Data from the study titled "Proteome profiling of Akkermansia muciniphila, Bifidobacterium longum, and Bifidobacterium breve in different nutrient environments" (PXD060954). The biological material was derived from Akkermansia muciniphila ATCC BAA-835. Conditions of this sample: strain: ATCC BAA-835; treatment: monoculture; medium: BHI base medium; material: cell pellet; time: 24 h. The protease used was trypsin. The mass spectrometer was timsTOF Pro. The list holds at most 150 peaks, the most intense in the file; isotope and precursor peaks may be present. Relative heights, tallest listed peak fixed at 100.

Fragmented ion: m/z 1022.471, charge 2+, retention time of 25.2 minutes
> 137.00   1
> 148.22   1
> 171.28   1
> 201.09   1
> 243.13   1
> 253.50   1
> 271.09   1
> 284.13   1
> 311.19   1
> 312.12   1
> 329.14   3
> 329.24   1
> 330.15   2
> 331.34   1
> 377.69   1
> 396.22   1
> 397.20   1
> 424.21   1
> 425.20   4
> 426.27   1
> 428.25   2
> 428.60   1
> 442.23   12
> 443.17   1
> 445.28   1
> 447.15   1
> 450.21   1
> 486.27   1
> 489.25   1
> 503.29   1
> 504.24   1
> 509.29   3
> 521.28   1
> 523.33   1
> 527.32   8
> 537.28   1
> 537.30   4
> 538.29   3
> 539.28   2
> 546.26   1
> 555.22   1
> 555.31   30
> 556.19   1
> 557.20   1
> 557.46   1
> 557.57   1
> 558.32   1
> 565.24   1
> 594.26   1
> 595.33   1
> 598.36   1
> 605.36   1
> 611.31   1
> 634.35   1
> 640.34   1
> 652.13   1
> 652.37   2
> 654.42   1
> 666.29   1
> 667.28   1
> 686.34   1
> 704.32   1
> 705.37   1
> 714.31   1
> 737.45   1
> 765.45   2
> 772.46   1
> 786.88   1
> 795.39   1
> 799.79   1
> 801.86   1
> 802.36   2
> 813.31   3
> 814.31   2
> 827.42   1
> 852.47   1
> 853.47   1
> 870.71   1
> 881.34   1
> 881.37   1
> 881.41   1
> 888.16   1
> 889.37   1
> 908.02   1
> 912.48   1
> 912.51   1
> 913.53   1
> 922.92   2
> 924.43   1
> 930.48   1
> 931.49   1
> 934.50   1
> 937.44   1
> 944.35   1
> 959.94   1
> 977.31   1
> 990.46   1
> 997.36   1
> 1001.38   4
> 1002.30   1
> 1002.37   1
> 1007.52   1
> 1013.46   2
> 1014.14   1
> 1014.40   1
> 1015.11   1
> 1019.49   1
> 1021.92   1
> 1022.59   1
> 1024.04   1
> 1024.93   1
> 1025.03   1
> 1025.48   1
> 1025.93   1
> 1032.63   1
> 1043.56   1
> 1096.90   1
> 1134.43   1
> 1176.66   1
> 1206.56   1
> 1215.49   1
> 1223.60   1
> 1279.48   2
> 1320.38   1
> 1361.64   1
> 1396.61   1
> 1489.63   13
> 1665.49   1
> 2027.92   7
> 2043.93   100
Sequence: QAELLPIFMGMM[+15.9949]TDM[+15.9949]QR (prob. 85%); else QAELLPIFMGM[+15.9949]MTDM[+15.9949]QR (prob. 10%)
Same sequence; the site is what is uncertain.
Modified residues: oxidation on M12 and oxidation on M15
Molecular formula: C86H142N22O27S4
Calculated mass: 2042.9298 Da
Backbone bonds with an ion: 13 of 16
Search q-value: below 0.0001
Source protein: Mucin-associated surface protein (MASP) (Amuc_0866, B2UQG4)
Location: 120-136
Order not shown by the fragments: Q1-A2, M15-R17
Fragment annotation, taking the likeliest candidate:
mz,ion
312.12,b3-NH3
329.14,b3
424.21,b4-H2O
425.20,b4-NH3
442.23,b4
450.21,y3
489.25,internal PIFM
527.32,a5
537.30,b5-H2O
538.29,b5-NH3
555.31,b5
565.24,y4
634.35,b6-H2O
652.37,b6
666.29,y5
737.45,a7
765.45,b7
801.86,y13++
802.36,y13++ isotope
813.31,y6
814.31,y6 isotope
912.51,b8
922.92,y15++
944.35,y7
990.46,prec-CH4SO++
1001.38,y8
1013.46,prec-H2O++
1043.56,b9
1215.49,y10-CH4SO
1279.48,y10
1361.64,b12-NH3
1489.63,y12
2043.93,prec